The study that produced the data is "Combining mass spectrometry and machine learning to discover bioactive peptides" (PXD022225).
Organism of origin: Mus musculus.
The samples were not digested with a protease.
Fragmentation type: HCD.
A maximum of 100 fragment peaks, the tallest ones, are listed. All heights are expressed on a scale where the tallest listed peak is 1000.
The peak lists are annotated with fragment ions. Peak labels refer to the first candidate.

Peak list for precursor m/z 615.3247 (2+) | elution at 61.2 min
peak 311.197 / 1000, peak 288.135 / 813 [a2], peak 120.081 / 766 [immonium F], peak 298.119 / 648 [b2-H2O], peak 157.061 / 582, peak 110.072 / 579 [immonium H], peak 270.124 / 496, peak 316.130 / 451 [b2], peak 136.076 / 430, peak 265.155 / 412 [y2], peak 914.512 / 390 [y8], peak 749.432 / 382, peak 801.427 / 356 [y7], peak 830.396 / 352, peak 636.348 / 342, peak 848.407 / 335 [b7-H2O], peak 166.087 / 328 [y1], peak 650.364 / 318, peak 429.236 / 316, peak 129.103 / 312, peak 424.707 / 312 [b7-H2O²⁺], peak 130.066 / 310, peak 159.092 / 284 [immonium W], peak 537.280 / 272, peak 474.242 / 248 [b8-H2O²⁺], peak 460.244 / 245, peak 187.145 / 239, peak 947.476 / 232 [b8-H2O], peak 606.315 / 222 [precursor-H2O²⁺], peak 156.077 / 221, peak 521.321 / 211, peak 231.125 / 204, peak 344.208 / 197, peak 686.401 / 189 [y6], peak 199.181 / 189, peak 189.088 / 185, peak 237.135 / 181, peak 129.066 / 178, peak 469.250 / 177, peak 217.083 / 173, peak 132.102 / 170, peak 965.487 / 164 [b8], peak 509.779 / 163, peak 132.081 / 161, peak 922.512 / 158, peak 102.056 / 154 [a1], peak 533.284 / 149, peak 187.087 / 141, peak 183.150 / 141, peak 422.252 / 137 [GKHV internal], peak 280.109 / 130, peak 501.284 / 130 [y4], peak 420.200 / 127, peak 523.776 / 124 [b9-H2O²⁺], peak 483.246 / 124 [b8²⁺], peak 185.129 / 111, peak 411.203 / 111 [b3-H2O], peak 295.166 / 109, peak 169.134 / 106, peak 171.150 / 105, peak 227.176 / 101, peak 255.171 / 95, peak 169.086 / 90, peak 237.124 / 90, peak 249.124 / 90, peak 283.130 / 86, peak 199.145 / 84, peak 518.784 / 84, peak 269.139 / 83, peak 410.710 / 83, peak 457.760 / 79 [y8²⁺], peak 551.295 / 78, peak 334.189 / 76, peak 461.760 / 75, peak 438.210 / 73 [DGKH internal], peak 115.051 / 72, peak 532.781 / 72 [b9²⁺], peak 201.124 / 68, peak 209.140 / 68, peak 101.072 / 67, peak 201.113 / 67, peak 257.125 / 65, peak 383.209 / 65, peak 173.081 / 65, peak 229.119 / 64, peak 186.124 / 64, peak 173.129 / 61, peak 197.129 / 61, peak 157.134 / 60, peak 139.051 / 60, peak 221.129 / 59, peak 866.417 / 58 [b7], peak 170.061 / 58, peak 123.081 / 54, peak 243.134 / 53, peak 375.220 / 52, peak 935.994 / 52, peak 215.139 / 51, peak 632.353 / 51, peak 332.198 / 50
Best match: EWLDGKHVVF
ID confidence: almost certain, 99%
Modified residues: none
Formula: C59H84N14O15
Bond coverage: 7 of 9
From protein: Peptidyl-prolyl cis-trans isomerase A (Ppia, P17742)
Taxon: Mus musculus
Measured neutral mass: 1228.635 Da